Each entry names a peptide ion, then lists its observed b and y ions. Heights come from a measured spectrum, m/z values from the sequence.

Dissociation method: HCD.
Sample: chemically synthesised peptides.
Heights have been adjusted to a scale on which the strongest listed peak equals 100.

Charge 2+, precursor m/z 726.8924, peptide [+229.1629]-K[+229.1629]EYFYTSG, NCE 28
163.071; 8 y2 / 264.119; 10 y3 / 427.182; 3 y4 / 513.805; 71 b4++ / 587.428; 5 b1 / 595.337; 100 b5++ / 645.860; 93 b6++ / 689.376; 32 b7++
716.471; 4 b2 / 879.534; 3 b3 / 1026.602; 6 b4 / 1189.666; 4 b5

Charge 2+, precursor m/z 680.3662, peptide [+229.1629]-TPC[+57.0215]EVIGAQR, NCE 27
175.119; 19 y1 / 331.218; 100 b1 / 374.215; 1 y3 / 431.236; 6 y4 / 515.261; 16 y9++ / 544.320; 4 y5 / 588.301; 1 b3 / 643.389; 12 y6
717.344; 11 b4 / 772.431; 3 y7 / 816.412; 9 b5 / 929.496; 8 b6 / 932.462; 2 y8 / 986.518; 3 b7 / 1029.515; 60 y9 / 1057.555; 5 b8
1185.614; 5 b9

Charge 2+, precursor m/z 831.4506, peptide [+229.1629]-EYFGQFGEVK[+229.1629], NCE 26
359.213; 96 b1 / 376.276; 100 y1 / 475.344; 64 y2 / 522.276; 73 b2 / 604.387; 13 y3 / 652.348; 5 y9++ / 661.408; 66 y4 / 669.345; 50 b3
726.366; 29 b4 / 808.477; 61 y5 / 854.425; 54 b5 / 936.535; 15 y6 / 993.557; 66 y7 / 1001.493; 39 b6 / 1058.514; 13 b7 / 1140.625; 50 y8
1187.557; 58 b8 / 1286.625; 39 b9 / 1303.688; 54 y9

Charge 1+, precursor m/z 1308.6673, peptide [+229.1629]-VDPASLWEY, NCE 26
329.239; 9 b1 / 444.266; 100 b2 / 497.203; 1 y3 / 541.318; 3 b3 / 612.355; 16 b4 / 699.387; 22 b5 / 812.472; 55 b6 / 865.409; 17 y7
980.436; 7 y8 / 998.551; 49 b7 / 1127.593; 63 b8